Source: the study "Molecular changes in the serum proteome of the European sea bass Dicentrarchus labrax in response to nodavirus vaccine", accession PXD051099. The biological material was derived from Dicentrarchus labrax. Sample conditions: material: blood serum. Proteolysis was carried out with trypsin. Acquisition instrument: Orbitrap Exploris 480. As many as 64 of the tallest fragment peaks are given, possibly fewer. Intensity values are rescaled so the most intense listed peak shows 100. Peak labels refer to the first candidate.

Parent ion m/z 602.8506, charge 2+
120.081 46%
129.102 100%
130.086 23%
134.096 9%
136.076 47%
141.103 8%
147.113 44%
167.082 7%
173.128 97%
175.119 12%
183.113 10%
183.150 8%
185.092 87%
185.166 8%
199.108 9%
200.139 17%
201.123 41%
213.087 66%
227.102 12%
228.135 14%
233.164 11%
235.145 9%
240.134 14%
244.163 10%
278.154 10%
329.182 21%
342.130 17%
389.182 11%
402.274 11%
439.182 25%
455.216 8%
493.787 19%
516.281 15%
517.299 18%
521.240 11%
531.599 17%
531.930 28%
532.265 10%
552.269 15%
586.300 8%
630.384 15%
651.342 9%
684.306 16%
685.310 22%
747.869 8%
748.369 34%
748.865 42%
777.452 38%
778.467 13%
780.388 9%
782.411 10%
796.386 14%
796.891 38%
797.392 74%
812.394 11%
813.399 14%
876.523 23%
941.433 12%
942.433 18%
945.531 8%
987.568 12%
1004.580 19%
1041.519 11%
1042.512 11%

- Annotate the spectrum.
  immonium F at 120.081; y1-H2O at 129.102; y1-NH3 at 130.086; y1 at 147.113; a2 at 173.128; b2-H2O at 183.113; b2 at 201.123; b3 at 329.182; y4 at 402.274; y9-H2O++ at 493.787; y5 at 517.299; y6 at 630.384; y7 at 777.452; y8 at 876.523; y9 at 1004.580

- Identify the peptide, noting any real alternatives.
  TVQVFLDAAIK
Estimated confidence: near certain, 99%
Next best: none close

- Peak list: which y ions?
  y1, y4, y5, y6, y7, y8 and y9.

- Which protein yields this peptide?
  Vitellogenin domain-containing protein (apobb.1, A0A8C4GX89), residues 3582 to 3592.